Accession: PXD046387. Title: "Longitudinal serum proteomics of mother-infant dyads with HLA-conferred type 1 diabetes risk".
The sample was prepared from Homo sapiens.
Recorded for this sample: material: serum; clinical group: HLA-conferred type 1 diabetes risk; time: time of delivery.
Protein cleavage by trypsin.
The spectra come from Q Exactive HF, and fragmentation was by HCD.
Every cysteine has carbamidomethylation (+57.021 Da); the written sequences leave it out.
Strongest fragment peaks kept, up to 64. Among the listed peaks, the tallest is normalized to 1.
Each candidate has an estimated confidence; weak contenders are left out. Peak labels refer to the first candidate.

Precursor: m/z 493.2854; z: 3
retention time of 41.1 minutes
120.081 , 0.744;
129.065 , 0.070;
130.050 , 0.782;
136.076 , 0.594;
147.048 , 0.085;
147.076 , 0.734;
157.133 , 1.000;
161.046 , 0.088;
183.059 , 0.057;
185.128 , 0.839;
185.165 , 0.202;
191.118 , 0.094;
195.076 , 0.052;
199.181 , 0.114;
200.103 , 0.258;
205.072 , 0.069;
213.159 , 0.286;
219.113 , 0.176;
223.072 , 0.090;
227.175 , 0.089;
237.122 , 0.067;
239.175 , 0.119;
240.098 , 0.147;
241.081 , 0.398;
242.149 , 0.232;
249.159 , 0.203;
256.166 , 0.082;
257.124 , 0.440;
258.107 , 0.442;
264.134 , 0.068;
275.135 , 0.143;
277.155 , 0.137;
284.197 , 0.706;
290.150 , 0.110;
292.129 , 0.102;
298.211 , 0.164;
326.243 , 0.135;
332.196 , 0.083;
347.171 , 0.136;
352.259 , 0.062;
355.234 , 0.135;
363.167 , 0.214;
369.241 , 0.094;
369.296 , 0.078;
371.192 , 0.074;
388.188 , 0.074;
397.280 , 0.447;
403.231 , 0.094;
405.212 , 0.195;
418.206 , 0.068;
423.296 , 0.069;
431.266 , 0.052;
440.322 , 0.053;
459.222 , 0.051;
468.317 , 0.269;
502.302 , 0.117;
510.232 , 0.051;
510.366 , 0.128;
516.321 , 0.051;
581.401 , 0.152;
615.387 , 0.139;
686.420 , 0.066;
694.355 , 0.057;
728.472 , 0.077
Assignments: 147.076 = y1 +Q, 275.135 = y2 +Q, 185.128 = b2 +AL, 284.197 = b3 +V, 397.280 = b4 +L, 510.366 = b5 +I, 581.401 = b6 +A, 728.472 = b7 +F, 129.065 = y1-18, 130.050 = y1-17, 257.124 = y2-18, 258.107 = y2-17, 371.192 = y3-17, 157.133 = a2, 185.165 = int. LV-28, 191.118 = int. AF-28, 199.181 = int. LI-28, 200.103 = int. AQ, 213.159 = int. LV, 219.113 = int. AF, 227.175 = int. LI, 242.149 = int. LQ, 249.159 = int. YL-28, 264.134 = int. QY-28, 277.155 = int. YL, 290.150 = int. AFA, 292.129 = int. QY, 298.211 = int. LIA, 326.243 = int. LVL, 332.196 = int. IAF, 347.171 = int. FAQ, 363.167 = int. AQY, 403.231 = int. IAFA, 405.212 = int. QYL, 418.206 = int. AFAQ, 510.232 = int. FAQY, 120.081 = imm. F, 136.076 = imm. Y
ID: ALVLIAFAQYLQQ
P(correct): 0.99
PTMs: none; Chemical formula: C71H112N16O18; Precursor mass error: +0.2 ppm; Matched intensity: 80%; Backbone bonds with an ion: 8 of 12; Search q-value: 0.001; From protein: Albumin (ALB, P02768); Position in protein: 45-57; Observed mass: 1476.834 Da; Peptide ends: one end was not made by the enzyme